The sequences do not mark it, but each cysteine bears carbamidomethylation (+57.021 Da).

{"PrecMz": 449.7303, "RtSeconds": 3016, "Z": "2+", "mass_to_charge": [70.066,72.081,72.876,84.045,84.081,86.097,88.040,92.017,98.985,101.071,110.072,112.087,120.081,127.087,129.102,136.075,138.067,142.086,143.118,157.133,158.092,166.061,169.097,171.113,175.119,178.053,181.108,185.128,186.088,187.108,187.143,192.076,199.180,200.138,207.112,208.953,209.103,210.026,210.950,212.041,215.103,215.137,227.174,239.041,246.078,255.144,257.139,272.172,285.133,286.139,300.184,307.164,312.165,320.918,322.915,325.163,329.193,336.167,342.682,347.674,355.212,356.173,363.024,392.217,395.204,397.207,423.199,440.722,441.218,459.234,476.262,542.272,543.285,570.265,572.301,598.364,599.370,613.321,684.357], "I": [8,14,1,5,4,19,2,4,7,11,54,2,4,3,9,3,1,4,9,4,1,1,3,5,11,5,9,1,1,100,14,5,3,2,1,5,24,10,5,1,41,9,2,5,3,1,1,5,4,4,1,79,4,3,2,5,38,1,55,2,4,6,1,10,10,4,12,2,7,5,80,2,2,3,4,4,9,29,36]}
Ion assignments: 175.119 = y1 +R, 272.172 = y2 +P, 329.193 = y3 +G, 476.262 = y4 +F, 613.321 = y5 +H, 307.164 = y5^2+, 684.357 = y6 +A, 342.682 = y6^2+, 392.217 = y7^2+ +V, 215.103 = b2 +DV, 286.139 = b3 +A, 423.199 = b4 +H, 570.265 = b5 +F, 158.092 = y1-NH3, 255.144 = y2-NH3, 312.165 = y3-NH3, 459.234 = y4-NH3, 88.040 = a1, 187.108 = a2, 395.204 = a4, 542.272 = a5, 440.722 = precursor-H2O^2+, 441.218 = precursor-NH3^2+, 143.118 = internal VA-CO, 171.113 = internal VA, 181.108 = internal AH-CO, 209.103 = internal AH, 257.139 = internal HF-CO, 285.133 = internal HF, 356.173 = internal AHF, 70.066 = imm. P, 72.081 = imm. V, 110.072 = imm. H, 112.087 = imm. R-NH3, 120.081 = imm. F
Best candidate: DVAHFGPR (99%)
Mods: none; Elemental formula: C40H59N13O11; Monoisotopic mass: 897.4457 Da; Mass error: +0.4 ppm; Intensity explained: 78%; Backbone bonds with an ion: 7 of 7; Order not fixed by the main ion series: none

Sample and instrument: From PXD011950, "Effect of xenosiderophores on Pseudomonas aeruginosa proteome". Biological source: Pseudomonas aeruginosa PAO1. Experimental condition: strain: PAO1; material: cell lysate; medium: iron-starvation medium. Protease for the digest: trypsin. Measurements were performed with Q Exactive as the instrument.